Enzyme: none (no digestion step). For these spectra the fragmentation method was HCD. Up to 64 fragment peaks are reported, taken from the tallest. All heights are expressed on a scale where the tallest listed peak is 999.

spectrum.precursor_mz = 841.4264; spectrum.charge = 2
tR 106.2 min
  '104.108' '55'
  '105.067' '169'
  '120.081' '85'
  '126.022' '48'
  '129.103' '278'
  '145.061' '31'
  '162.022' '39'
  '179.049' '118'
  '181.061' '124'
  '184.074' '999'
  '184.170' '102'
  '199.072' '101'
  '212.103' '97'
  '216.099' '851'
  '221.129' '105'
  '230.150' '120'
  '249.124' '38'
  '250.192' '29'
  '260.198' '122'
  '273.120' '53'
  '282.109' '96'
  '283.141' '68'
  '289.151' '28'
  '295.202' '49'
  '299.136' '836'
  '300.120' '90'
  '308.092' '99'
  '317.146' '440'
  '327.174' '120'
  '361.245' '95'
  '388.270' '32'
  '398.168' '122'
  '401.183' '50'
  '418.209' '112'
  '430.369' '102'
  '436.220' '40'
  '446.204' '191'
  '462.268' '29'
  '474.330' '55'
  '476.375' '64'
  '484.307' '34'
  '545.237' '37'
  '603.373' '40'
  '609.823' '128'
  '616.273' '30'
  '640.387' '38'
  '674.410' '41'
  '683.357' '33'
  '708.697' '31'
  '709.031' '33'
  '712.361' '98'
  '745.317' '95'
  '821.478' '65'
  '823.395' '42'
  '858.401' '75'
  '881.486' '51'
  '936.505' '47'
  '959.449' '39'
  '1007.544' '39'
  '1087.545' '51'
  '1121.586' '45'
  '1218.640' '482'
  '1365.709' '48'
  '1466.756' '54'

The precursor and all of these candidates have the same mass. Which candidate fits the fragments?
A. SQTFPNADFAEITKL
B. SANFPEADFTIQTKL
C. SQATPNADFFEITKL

A. Series b and y, matched ions: 16 for A, 3 for B and 6 for C.

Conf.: 99%
Fragment matches:
m/z 260.198: y2
m/z 361.245: y3
m/z 474.330: y4
m/z 603.373: y5
m/z 674.410: y6
m/z 821.478: y7
m/z 936.505: y8
m/z 1007.544: y9
m/z 1121.586: y10
m/z 1218.640: y11
m/z 609.823: y11^2+
m/z 1365.709: y12
m/z 683.357: y12^2+
m/z 1466.756: y13
m/z 216.099: b2
m/z 317.146: b3
m/z 199.072: b2-NH3
m/z 299.136: b3-H2O
m/z 300.120: b3-NH3
m/z 446.204: b4-H2O
m/z 289.151: a3
m/z 212.103: int PN
m/z 221.129: int TF-CO
m/z 230.150: int TK
m/z 249.124: int TF
m/z 283.141: int PNA
m/z 398.168: int PNAD
m/z 545.237: int PNADF
m/z 616.273: int PNADFA
m/z 120.081: imm(F)